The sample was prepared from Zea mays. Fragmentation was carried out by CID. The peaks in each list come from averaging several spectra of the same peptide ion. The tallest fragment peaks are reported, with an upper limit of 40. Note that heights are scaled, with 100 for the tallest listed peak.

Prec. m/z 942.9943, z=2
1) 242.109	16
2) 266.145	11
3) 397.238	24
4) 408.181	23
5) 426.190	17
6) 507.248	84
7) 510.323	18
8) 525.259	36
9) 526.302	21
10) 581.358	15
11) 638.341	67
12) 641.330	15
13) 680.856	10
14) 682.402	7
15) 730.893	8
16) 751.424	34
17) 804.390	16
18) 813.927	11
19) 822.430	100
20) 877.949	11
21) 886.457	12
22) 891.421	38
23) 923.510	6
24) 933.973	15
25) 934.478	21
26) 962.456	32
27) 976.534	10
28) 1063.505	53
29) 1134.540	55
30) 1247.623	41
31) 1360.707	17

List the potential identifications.
[+42.0106]-AQPSVILATASYDHTIR
Posterior probability: 99%

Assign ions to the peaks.
822.430	y15++
507.248	b5-H2O
638.341	b6
1134.540	y10
1063.505	y9
1247.623	y11
891.421	y7
525.259	b5
751.424	b7
962.456	y8
397.238	internal-PSVI
408.181	b4-H2O
526.302	y4
934.478	precursor-NH3++
510.323	internal-PSVIL
1360.707	y12
426.190	b4
242.109	b2
804.390	y6
641.330	y5
933.973	precursor-H2O++
581.358	internal-PSVILA
886.457	y16++
877.949	y16-NH3++
976.534	b10-H2O
680.856	y12++
923.510	b9

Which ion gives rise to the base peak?
The ion y15++ gives the peak at m/z 822.430; it corresponds to the last 15 residues (PSVILATASYDHTIR), charge 2+.

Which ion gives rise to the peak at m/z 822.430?
The annotation at m/z 822.430 is y15++, which stands for the last 15 residues (PSVILATASYDHTIR), charge 2+.

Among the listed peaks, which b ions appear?
b2, b4, b5, b6, b7 and b9.

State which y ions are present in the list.
y4, y5, y6, y7, y8, y9, y10, y11, y12, y15 and y16.